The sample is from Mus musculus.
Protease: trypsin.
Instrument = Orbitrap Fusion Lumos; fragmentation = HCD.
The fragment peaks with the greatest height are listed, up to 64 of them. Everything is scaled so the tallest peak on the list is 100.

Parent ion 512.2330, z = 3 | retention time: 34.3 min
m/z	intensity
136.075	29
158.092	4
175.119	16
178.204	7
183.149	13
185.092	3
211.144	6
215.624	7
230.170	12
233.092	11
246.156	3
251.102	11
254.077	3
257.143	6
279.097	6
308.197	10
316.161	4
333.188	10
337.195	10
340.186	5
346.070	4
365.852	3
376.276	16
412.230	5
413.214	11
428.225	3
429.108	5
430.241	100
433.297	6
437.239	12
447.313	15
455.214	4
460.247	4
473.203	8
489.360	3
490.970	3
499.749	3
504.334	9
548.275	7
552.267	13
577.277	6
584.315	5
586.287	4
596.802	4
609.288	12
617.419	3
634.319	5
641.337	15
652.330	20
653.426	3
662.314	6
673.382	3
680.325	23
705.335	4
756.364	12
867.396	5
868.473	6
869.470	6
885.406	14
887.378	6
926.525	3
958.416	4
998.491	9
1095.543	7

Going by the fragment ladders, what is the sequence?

The precursor sits at m/z 512.2330 with charge 3+, so the neutral mass is 1533.677 Da.

Starting from water plus a proton (19.018), the y series reads from the C-terminus:
y1 175.119: +156.101 = R
y2 246.156: +71.037 = A
y3 333.188: +87.032 = S
y4 430.241: +97.053 = P
y5 577.277: +147.036 = M(+15.99)
y 705.335: +128.058 = a gap that fits Q, or A + G (order open)
MH+ - last y ion: 829.35 = a gap that this step does not resolve

Take a proton (1.007) as the start and read the b series from the N-terminus:
b2 279.097: +278.090 = a gap that fits D + Y, or F + M, or M + M(+15.99) (order open)
b4 473.203: +194.106 = tentatively P + P
b5 586.287: +113.084 = L/I
b 887.378: +301.091 = a gap that fits D + W (order open)
b 958.416: +71.038 = A

Given the precursor mass, the b ion at 586.287 and the y ion at 705.335 break bonds that are 244.07 apart: a gap that fits D + E, or M(+15.99) + P (order open)
Given the precursor mass, the b ion at 887.378 and the y ion at 705.335 break bonds that are 57.02 apart: G

Result: [278.090][194.106]L[244.07]GAM[+15.9949]PSAR, incomplete where a mass is shown. Mass does not tell L from I, so L stands for either.

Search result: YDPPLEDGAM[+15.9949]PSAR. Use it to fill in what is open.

278.090 Da is YD, whose residues add up to 278.090.
194.106 Da is PP, whose residues add up to 194.106.
244.07 Da is ED, whose residues add up to 244.070.
The peptide's calculated mass is 1533.677 Da.

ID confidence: 99%
Fragment matches: 175.119 (y1 +R); 246.156 (y2 +A); 333.188 (y3 +S); 430.241 (y4 +P); 215.624 (y4²⁺); 577.277 (y5 +M[+15.9949]); 705.335 (y7 +GA); 279.097 (b2 +YD); 473.203 (b4 +PP); 586.287 (b5 +L); 887.378 (b8 +EDG); 958.416 (b9 +A); 158.092 (y1-NH3); 316.161 (y3-NH3); 412.230 (y4-H2O); 413.214 (y4-NH3); 584.315 (y6-CH4SO); 641.337 (y7-CH4SO); 756.364 (y8-CH4SO); 885.406 (y9-CH4SO); 998.491 (y10-CH4SO); 1095.543 (y11-CH4SO); 251.102 (a2); 308.197 (internal-PPL); 340.186 (internal-PLE); 437.239 (internal-PPLE); 455.214 (internal-PLED); 552.267 (internal-PPLED); 609.288 (internal-PPLEDG); 136.075 (immonium Y)